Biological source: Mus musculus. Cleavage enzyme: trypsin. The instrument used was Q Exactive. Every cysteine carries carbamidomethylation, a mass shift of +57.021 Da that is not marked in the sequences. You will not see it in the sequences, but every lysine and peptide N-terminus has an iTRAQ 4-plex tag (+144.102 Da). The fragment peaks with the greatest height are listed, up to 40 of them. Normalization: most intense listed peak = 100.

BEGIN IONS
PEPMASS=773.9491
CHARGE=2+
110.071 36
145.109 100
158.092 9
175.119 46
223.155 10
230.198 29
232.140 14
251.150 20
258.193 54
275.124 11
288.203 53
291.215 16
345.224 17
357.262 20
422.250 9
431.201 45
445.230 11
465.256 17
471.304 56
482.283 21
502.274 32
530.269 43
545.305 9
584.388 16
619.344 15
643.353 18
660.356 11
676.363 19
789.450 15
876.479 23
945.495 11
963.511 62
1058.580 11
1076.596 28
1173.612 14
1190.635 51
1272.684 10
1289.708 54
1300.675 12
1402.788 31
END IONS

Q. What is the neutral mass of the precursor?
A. Applying (m/z − 1.00728) × 2 yields 1545.884 Da.

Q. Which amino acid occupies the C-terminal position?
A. R, that is, arginine.

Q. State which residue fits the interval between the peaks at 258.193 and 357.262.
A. Taking the difference yields 99.069, in agreement with valine (V), residue mass 99.068.

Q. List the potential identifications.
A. IVNLSSLGHHLGR [confident, 99%]

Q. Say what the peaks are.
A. 175.119 is y1, 232.140 is y2, 345.224 is y3, 482.283 is y4, 619.344 is y5, 676.363 is y6, 789.450 is y7, 876.479 is y8, 963.511 is y9, 1076.596 is y10, 1190.635 is y11, 1289.708 is y12, 258.193 is b1, 357.262 is b2, 471.304 is b3, 584.388 is b4, 158.092 is y1-NH3, 465.256 is y4-NH3, 945.495 is y9-H2O, 1058.580 is y10-H2O, 1173.612 is y11-NH3, 1272.684 is y12-NH3, 230.198 is a1, 223.155 is HL-CO internal, 251.150 is HL internal, 275.124 is HH internal, 445.230 is LGHH internal, 110.071 is immonium H, 145.109 is tag ion

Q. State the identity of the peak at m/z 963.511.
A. m/z 963.511, ion y9, the last 9 residues (SSLGHHLGR), charge 1+.